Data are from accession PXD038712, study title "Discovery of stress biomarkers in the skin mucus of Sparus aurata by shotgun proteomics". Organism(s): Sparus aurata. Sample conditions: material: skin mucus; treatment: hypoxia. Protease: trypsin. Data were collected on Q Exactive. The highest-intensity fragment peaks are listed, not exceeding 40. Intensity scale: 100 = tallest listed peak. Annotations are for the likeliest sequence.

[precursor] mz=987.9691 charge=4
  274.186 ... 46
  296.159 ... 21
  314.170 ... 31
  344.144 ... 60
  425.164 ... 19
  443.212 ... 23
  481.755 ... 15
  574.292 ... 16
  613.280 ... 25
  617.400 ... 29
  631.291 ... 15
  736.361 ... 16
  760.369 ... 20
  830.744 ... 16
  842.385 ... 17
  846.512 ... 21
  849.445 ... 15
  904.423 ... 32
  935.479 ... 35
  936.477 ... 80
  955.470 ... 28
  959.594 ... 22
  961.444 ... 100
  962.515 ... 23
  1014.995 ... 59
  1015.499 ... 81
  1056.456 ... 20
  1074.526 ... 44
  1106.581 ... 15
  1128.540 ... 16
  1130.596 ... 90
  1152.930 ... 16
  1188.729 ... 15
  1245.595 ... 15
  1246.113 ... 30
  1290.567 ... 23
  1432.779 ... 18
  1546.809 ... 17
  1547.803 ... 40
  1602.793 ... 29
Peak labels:
m/z 274.186: y(2)
m/z 574.292: y(5)
m/z 760.369: y(6)
m/z 904.423: y(8)
m/z 961.444: y(9)
m/z 1074.526: y(10)
m/z 1602.793: y(15)
m/z 1014.995: y(19)²⁺
m/z 344.144: b(3)
m/z 443.212: b(4)
m/z 631.291: b(6)
m/z 613.280: b(6)-H2O
m/z 296.159: int. PPT
m/z 425.164: int. PPDD
m/z 1015.499: y(19)²⁺ iso1
Top candidate: DVEVTSPPDDSISC[Carbamidomethyl]LAFSPPTMPGNFLIGGSWANDVR - 90%
Mods: carbamidomethylation on C14 | Formula: C173H262N44O58S2 | Calculated mass: 3947.8346 Da | Matched intensity: 47% | Cleavages seen: 11 of 36 | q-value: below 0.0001 | Protein: Rae1 protein homolog (RAE1, A0A671TL94) | Position in protein: 31-67 | Measured neutral mass: 3947.847 Da | Residues whose order the peaks leave open: D1-E3, T5-S6, P7-S18, P19-M22, P23-L27, G30-S31, A33-D35, V36-R37